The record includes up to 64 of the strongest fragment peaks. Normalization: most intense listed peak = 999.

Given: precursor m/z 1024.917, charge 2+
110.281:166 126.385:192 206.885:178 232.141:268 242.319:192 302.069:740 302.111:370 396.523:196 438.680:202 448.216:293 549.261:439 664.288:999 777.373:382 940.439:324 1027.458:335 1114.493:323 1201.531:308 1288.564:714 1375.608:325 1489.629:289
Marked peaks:
232.141,y2
448.216,y4
549.261,y5
664.288,y6
777.373,y7
940.439,y8
1027.458,y9
1114.493,y10
1201.531,y11
1288.564,y12
1375.608,y13
1489.629,y14
Proposed peptides:
1) ESDNNNSSSSSYLDTTDGR [99%]
Calculated monoisotopic mass: 2047.8203 Da
Share of listed intensity explained: 69%
Bonds covered: 12 of 18
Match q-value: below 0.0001
Observed mass: 2047.819 Da

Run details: Species of origin: Arabidopsis thaliana. Experimental condition: strain: Columbia-0; genotype: wild type. Digestion enzyme: trypsin. The peptide ions were fragmented by HCD; the mass spectrometer was Q Exactive HF.